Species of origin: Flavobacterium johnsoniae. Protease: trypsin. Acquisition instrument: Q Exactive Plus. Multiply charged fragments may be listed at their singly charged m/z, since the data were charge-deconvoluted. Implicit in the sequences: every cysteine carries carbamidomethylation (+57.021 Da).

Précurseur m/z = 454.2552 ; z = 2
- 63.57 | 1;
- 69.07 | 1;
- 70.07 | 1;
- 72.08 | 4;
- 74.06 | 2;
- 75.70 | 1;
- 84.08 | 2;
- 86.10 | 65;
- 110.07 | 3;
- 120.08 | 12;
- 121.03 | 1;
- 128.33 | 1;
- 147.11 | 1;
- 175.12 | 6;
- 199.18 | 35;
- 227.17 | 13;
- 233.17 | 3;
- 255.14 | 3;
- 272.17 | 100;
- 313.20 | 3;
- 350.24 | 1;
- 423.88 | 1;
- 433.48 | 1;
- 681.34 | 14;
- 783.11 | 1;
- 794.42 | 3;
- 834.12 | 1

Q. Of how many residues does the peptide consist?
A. Length: 7 residues.

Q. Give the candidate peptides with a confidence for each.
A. ILFFDPR [95%]

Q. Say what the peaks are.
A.
P immonium	70.07
L/I immonium	86.10
F immonium	120.08
y1	175.12
a2	199.18
b2	227.17
y2-NH3	255.14
y2	272.17
y5	681.34
y6	794.42

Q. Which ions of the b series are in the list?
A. b2.

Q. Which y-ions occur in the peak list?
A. y1, y2, y5 and y6.

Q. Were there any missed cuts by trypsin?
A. No, none.

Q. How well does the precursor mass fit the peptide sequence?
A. With a calculated m/z of 454.2554, the error comes to -0.5 ppm.